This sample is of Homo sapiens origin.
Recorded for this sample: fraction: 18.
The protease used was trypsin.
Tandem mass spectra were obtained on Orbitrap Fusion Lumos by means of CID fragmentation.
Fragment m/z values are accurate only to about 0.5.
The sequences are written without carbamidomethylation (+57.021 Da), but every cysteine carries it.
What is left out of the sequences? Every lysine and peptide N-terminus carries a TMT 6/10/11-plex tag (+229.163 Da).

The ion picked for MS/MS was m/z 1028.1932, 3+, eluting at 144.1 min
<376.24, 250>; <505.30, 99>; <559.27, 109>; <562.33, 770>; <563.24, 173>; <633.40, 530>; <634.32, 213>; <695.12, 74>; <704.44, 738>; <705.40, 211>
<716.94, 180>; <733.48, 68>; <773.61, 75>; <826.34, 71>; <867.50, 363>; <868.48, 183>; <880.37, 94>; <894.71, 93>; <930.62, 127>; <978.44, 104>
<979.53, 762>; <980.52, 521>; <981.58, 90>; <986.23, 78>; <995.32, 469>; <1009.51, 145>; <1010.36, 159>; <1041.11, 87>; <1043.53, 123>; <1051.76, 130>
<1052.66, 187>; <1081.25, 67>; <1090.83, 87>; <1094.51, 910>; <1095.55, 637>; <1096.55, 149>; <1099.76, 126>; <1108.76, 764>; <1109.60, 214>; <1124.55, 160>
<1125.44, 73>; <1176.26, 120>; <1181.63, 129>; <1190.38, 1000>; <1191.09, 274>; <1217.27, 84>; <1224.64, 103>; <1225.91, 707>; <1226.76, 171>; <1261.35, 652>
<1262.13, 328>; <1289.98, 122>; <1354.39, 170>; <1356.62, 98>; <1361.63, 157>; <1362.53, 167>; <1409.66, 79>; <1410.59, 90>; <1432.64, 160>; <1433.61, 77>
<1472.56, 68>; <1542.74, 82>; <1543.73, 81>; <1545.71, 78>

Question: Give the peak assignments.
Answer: y1 +K (376.24), y2 +E (505.30), y3 +G (562.33), y4 +A (633.40), y5 +A (704.44), y6 +Y (867.50), y7 +L (980.52), y8 +D (1095.55), y11 +DAQ (1409.66), y13++ +LQ (826.34), y17++ (995.32), y18++ +D (1052.66), b3 +DDV (559.27), b5 +SS (733.48), b6 +F (880.37), b7 +V (979.53), b8 +D (1094.51), b11 +PGL (1361.63), b12 +A (1432.64), b12++ (716.94), b13 +L (1545.71), b13++ (773.61), b16++ +QDA (930.62), b19++ +QDL (1108.76), b20++ +Y (1190.38), b21++ +A (1225.91), b22++ +A (1261.35), b23++ +G (1289.98), b24++ +E (1354.39), b19-H2O++ (1099.76), y3 isotope (563.24), y4 isotope (634.32), y5 isotope (705.40), y6 isotope (868.48), y7 isotope (981.58), y8 isotope (1096.55), b11 isotope (1362.53), b12 isotope (1433.61)

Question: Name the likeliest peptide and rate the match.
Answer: DDVSSFVDPGLALQDAQDLYAAGEK
Estimated probability: 0.99
Other contenders: none

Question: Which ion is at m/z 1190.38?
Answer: m/z 1190.38 is identified as b20++, representing the first 20 residues (DDVSSFVDPGLALQDAQDLY), charge 2+.

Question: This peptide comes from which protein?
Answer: Annexin A8 (ANXA8, P13928), residues 168 to 192.

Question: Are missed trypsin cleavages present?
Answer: Missed cleavages: none.